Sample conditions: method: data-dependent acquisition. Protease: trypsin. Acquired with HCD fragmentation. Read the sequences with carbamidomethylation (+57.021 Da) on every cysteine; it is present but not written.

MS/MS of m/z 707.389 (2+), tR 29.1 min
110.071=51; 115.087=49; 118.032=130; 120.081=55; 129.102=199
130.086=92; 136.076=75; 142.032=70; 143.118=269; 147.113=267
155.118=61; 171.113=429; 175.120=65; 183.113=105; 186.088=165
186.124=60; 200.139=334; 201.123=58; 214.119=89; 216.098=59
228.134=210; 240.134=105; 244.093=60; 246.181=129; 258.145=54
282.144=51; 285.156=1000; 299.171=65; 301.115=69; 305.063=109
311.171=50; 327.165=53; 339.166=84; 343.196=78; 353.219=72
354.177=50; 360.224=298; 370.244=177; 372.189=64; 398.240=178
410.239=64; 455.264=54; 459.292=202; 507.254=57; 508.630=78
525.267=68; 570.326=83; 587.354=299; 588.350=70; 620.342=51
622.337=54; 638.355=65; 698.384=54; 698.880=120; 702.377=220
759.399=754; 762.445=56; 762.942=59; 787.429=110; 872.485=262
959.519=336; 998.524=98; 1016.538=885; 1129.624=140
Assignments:
| m/z | ion |
|---|---|
| 147.113 | y1 |
| 246.181 | y2 |
| 360.224 | y3 |
| 459.292 | y4 |
| 587.354 | y5 |
| 702.377 | y6 |
| 759.399 | y7 |
| 872.485 | y8 |
| 959.519 | y9 |
| 1016.538 | y10 |
| 1129.624 | y11 |
| 622.337 | y12^2 |
| 171.113 | b2 |
| 285.156 | b3 |
| 398.240 | b4 |
| 455.264 | b5 |
| 129.102 | y1-H2O |
| 130.086 | y1-NH3 |
| 343.196 | y3-NH3 |
| 570.326 | y5-NH3 |
| 998.524 | y10-H2O |
| 525.267 | b6-NH3 |
| 638.355 | b7-NH3 |
| 143.118 | a2 |
| 370.244 | a4 |
| 698.384 | p-H2O^2 |
| 698.880 | p-NH3^2 |
| 183.113 | int SL-H2O |
| 186.088 | int AN |
| 186.124 | int VN-CO |
| 200.139 | int NL-CO |
| 201.123 | int SL |
| 214.119 | int VN |
| 216.098 | int DQ-CO |
| 228.134 | int NL |
| 240.134 | int LGS-H2O |
| 244.093 | int DQ |
| 258.145 | int LGS |
| 299.171 | int ANL |
| 301.115 | int GDQ |
| 372.189 | int NLGS |
Candidate sequences: {"VANLGSLGDQVNVK": 0.99}
Calculated mass: 1412.7623 Da | Intensity explained: 84% | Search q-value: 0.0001 | Measured neutral mass: 1412.763 Da